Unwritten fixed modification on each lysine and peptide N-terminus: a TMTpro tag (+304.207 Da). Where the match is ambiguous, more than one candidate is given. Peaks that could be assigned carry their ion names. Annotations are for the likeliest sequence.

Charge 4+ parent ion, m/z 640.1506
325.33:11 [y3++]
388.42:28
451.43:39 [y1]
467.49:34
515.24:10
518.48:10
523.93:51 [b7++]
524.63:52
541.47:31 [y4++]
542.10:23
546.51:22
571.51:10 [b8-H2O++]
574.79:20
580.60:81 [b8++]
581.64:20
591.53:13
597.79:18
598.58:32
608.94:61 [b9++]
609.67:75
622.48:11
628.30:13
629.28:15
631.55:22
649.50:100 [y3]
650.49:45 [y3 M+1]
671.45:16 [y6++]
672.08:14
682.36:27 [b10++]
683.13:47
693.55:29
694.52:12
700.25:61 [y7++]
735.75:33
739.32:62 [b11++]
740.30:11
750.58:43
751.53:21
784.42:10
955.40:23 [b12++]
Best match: AVSELELLGFIKPTK 99%
Formula: C101[13C]21H204N20[15N]6O31 | Calculated monoisotopic mass: 2556.5712 Da | Precursor error: +0.8 ppm | Share of listed intensity explained: 49% | Backbone bonds with an ion: 7 of 14 | Source protein: Origin recognition complex subunit 3 (ORC3, Q9UBD5) | Protein positions: 683-697 | Species: Homo sapiens | Order taken from the database: A1-L7, P13-T14

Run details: The analysed material came from Homo sapiens. HEK293T cells were subjected to Torin1 treatment or withdrawal of single amino acids, and newly synthesized proteins were labelled with azidohomoalanine, enriched on streptavidin and quantified by TMTpro 16plex. The sample: strain: HEK293T; material: cultured cells; extract: AHA-labelled newly synthesized proteins, streptavidin enrichment. The enzyme used for digestion was trypsin. MS/MS on Orbitrap Fusion Lumos, fragmentation by CID. Fragment masses are of low resolution, good to about 0.5 m/z.